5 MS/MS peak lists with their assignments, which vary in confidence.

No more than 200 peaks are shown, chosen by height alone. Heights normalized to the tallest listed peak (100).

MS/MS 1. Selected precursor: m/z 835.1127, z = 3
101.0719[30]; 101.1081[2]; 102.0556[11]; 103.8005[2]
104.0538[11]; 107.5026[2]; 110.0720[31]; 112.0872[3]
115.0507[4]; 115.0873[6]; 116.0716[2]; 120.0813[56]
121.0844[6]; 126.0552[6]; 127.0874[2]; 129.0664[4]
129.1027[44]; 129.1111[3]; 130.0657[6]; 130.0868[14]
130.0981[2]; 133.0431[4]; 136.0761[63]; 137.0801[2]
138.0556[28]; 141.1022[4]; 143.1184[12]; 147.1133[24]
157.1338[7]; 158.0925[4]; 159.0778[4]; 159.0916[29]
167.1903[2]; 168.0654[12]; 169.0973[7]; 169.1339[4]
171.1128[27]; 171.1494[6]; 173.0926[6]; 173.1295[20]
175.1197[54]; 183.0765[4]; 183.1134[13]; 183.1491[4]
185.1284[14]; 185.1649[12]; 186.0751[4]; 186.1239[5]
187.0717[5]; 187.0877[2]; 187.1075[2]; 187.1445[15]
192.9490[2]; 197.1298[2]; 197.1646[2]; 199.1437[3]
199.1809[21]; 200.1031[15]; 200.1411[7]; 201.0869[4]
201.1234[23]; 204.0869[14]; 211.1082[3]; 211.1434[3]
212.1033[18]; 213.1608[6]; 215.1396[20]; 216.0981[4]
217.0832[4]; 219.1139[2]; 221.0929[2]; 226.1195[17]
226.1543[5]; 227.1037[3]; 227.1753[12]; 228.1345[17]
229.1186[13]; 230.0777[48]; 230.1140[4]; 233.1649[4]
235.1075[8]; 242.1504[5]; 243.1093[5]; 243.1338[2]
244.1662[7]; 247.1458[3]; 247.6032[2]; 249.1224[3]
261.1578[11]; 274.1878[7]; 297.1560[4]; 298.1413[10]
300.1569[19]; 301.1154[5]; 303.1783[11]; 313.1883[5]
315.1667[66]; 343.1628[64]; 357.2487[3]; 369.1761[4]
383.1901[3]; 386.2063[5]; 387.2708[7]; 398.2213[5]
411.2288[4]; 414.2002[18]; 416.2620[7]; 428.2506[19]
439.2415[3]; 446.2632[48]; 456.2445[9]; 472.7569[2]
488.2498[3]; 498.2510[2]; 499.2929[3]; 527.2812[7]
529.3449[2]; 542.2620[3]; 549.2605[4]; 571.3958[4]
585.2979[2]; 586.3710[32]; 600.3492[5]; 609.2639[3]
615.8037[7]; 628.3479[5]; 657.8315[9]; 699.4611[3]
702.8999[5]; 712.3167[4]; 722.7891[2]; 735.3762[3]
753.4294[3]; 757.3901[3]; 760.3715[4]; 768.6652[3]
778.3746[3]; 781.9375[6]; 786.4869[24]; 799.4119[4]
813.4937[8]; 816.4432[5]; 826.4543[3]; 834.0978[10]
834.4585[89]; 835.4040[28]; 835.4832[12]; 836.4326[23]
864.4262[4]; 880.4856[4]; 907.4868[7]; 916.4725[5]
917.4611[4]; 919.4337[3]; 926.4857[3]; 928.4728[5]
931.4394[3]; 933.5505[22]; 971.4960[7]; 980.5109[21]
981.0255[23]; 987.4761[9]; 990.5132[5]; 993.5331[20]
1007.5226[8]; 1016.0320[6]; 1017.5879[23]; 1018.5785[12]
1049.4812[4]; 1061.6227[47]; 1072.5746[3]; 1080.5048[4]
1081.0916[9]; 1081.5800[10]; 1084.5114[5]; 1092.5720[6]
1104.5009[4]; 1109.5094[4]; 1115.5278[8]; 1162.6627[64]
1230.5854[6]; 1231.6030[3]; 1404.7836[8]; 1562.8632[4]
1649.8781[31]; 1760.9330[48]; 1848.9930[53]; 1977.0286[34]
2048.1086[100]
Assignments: 2048.1086 y20, 315.1667 a4, 1162.6627 y11, 343.1628 b4, 120.0813 F immonium, 175.1197 y1, 1848.9930 y18, 1760.9330 y17-NH3, 230.0777 b3, 1061.6227 y10, 1977.0286 y19, 586.3710 y5, 1649.8781 y16, 101.0719 Q immonium, 171.1128 internal-IG, 786.4869 y7, 201.1234 internal-SI, 933.5505 y8, 980.5109 y19-NH3 2+, 199.1809 internal-II-CO, 173.1295 internal-SI-CO, 428.2506 a5, 212.1033 internal-TGA-H2O, 200.1031 internal-AQ, 185.1284 internal-IA, 183.1134 internal-SI-H2O, 229.1186 internal-DI, 143.1184 internal-IG-CO, 227.1753 internal-II, 303.1783 y2, 456.2445 b5, 1081.0916 y21 2+, 235.1075 internal-FS, 1404.7836 y13, 416.2620 y3, 157.1338 internal-IA-CO, 527.2812 b6, 781.9375 y15 2+, 121.0844 F immonium iso1, 1016.0320 y20-NH3 2+, 1092.5720 b23-NH3 2+, 313.1883 internal-IAQ, 702.8999 y13 2+, 816.4432 y16-H2O 2+, 242.1504 internal-LQ, 916.4725 y18-NH3 2+, 129.0664 internal-GA, 230.1140 internal-TGA, 115.0507 b2, 159.0778 internal-GT, 158.0925 y1-NH3, 216.0981 internal-QS, 1562.8632 y15, 880.4856 y17-H2O 2+, 753.4294 y14 2+, 112.0872 R-NH3 immonium, 1072.5746 y21-NH3 2+, 699.4611 y6, 529.3449 y4, 219.1139 internal-AF
Leading candidate: GGDIIAQAQSGTGK(cam)TGAFSIGLLQR
Match probability: 75%
Competing matches: something unlisted - 25%

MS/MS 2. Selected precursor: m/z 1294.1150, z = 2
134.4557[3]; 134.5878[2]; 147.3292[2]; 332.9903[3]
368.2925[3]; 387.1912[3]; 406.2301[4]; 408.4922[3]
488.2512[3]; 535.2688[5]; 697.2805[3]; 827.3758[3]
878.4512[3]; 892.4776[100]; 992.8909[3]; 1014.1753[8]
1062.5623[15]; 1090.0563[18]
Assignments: 892.4776 y8, 1062.5623 y10, 535.2688 y5, 406.2301 y4, 387.1912 b4
Leading candidate: AVDTQM(ox)AQ(deam)EFADSLGIPFLETSAK via the M+1 peak
Match probability: 25%
Competing matches: AVDTQ(deam)M(ox)AQEFADSLGIPFLETSAK via the M+1 peak - 20%; AVDTQM(ox)AQEFADSLGIPFLETSAK via the M+2 peak - 10%; something unlisted - 45%

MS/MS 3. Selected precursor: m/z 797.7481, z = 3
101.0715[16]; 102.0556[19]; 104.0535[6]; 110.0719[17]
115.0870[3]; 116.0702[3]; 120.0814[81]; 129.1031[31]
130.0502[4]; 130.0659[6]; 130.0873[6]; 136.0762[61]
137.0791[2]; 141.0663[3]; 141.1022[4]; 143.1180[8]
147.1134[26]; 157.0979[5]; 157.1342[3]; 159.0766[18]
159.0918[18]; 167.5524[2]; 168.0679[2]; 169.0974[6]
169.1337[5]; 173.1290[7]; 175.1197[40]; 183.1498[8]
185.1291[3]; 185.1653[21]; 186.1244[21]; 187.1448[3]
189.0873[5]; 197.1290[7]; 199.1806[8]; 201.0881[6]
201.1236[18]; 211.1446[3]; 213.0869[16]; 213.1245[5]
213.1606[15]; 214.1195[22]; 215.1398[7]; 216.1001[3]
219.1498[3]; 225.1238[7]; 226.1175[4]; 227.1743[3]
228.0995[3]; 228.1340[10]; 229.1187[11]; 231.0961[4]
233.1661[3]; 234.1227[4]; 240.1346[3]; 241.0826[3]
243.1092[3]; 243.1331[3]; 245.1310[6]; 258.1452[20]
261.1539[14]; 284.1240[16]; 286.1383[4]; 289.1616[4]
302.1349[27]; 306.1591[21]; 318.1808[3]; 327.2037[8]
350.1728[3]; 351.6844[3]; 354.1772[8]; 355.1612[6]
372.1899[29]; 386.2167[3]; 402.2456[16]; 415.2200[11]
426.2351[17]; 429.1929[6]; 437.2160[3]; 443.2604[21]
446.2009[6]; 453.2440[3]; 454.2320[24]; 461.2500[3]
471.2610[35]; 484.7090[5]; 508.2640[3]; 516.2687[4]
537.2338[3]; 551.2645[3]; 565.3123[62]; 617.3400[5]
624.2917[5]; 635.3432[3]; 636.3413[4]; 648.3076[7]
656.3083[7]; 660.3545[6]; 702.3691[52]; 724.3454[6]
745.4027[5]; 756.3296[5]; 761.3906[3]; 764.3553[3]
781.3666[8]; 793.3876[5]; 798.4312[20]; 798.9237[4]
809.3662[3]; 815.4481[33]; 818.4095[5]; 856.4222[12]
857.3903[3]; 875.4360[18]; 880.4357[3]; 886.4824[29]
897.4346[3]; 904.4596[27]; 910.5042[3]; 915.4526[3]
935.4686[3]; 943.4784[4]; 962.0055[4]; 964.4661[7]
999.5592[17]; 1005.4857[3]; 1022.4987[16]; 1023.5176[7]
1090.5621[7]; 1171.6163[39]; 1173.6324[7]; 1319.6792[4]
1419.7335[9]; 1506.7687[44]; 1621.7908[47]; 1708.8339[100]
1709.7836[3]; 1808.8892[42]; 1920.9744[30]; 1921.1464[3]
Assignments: 1708.8339 y15, 120.0814 F immonium, 565.3123 y4, 136.0762 Y immonium, 702.3691 y5, 1621.7908 y14, 1506.7687 y13, 1808.8892 b18-H2O, 175.1197 y1, 1171.6163 y10, 471.2610 b5, 815.4481 y6, 129.1031 internal-GV-CO, 1920.9744 y17, 886.4824 y7, 372.1899 b4, 904.4596 y16 2+, 302.1349 internal-VSN(deam), 454.2320 b5-NH3, 214.1195 internal-VN, 186.1244 internal-VN-CO, 185.1653 internal-VI-CO, 443.2604 a5, 258.1452 b3, 159.0766 b2, 201.1236 internal-DL-CO, 999.5592 y8, 110.0719 H immonium, 402.2456 y3, 284.1240 internal-VSN(deam)-H2O, 213.1606 internal-VI, 415.2200 internal-IVSN(deam), 229.1187 internal-DL, 228.1340 internal-LN, 1419.7335 y12, 327.2037 internal-NVI, 354.1772 b4-H2O, 355.1612 b4-NH3, 189.0873 internal-ST, 157.0979 internal-GV, 289.1616 y2, 286.1383 internal-GDL, 453.2440 b5-H2O, 351.6844 y5 2+, 185.1291 internal-LA, 141.0663 b2-H2O, 157.1342 internal-LA-CO, 240.1346 b3-H2O, 137.0791 Y immonium iso1
Leading candidate: TGVNVIVSN(deam)STFGDLALHYLNR
Match probability: 98%

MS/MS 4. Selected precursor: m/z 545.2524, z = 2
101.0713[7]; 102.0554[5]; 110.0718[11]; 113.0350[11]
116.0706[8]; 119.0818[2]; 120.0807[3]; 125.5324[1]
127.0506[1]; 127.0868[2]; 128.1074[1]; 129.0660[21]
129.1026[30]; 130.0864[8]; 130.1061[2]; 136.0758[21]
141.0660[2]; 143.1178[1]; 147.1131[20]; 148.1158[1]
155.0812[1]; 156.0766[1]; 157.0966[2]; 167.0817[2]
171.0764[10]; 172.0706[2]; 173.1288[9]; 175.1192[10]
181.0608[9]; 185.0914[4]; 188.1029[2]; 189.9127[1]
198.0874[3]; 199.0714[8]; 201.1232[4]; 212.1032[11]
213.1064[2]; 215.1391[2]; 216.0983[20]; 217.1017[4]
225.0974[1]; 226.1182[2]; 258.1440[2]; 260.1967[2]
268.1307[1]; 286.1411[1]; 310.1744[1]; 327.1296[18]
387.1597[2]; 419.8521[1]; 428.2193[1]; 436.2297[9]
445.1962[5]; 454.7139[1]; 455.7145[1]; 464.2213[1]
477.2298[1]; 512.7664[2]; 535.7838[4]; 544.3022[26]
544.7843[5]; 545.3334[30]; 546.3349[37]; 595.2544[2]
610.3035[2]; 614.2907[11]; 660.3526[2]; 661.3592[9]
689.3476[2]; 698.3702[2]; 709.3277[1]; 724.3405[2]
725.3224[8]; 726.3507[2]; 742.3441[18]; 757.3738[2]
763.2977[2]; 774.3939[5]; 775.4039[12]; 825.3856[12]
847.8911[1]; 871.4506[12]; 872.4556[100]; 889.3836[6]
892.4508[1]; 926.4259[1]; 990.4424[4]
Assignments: 742.3441 y6, 825.3856 y7-CH4SO, 614.2907 y5, 175.1192 y1, 173.1288 a2, 725.3224 y6-NH3, 101.0713 Q immonium, 889.3836 y7, 445.1962 y7 2+, 990.4424 y8, 201.1232 b2, 387.1597 y3, 724.3405 y6-H2O
Leading candidate: VTM(ox)QNLN(-nh3)DR
Match probability: 25%
Competing matches: VTM(ox)QN(-nh3)LNDR - 15%; something unlisted - 60%

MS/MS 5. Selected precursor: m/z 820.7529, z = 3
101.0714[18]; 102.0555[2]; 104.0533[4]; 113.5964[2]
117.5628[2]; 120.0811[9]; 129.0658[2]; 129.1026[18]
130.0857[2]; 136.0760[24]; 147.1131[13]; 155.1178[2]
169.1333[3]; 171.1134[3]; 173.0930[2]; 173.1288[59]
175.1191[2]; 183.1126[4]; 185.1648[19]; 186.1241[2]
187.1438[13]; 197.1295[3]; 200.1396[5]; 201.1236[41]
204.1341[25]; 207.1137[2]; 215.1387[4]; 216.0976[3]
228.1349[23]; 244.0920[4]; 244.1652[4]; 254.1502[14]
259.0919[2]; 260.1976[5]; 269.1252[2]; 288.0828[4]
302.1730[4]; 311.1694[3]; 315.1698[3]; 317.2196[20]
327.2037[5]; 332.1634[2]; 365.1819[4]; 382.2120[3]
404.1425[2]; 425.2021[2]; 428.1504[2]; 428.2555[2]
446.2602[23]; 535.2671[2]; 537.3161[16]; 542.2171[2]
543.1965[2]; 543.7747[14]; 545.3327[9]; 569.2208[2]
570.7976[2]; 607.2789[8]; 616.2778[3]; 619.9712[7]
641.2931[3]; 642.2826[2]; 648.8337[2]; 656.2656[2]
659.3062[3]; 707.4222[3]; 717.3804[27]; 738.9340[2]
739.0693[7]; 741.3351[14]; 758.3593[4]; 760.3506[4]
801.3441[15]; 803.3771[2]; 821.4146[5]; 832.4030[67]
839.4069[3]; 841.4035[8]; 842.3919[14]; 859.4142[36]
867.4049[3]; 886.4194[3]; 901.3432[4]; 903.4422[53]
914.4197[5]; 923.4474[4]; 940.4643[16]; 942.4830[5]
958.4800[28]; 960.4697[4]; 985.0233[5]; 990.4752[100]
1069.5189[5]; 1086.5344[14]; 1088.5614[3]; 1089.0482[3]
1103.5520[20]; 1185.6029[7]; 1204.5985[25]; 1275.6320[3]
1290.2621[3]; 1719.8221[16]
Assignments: 990.4752 y10, 832.4030 y8, 173.1288 a2, 903.4422 y9, 201.1236 b2, 859.4142 b8, 958.4800 b9, 717.3804 y7, 204.1341 y2, 1204.5985 y12, 446.2602 y4, 228.1349 internal-VQ, 1103.5520 y11, 317.2196 y3, 129.1026 y1-H2O, 101.0714 Q immonium, 940.4643 b9-H2O, 842.3919 b8-NH3, 543.7747 y11-NH3 2+, 1086.5344 b10, 147.1131 y1, 187.1438 internal-TI-CO, 545.3327 y5, 841.4035 b8-H2O, 1185.6029 b11, 200.1396 internal-VQ-CO, 1069.5189 b10-NH3, 327.2037 internal-VVQ, 183.1126 b2-H2O, 760.3506 b7, 288.0828 internal-N(deam)GD, 302.1730 b3, 215.1387 internal-TI, 244.0920 internal-EN, 171.1134 internal-VA, 1275.6320 y13, 197.1295 internal-TI-H2O, 886.4194 y9-NH3, 216.0976 internal-TN, 428.2555 y4-H2O, 173.0930 internal-AT, 186.1241 y2-H2O, 130.0857 y1-NH3, 102.0555 E immonium
Leading candidate: TVTNTENVVQVATISAN(deam)GDVELGK
Match probability: 99%

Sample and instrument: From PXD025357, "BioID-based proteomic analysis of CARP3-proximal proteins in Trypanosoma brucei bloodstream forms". The sample originates from Trypanosoma brucei. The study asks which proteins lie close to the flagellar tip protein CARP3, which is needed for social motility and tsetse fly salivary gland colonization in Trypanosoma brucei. Proteins were cut into peptides with trypsin. Which instrument? Q Exactive. Multiply charged fragments may be listed at their singly charged m/z, since the data were charge-deconvoluted.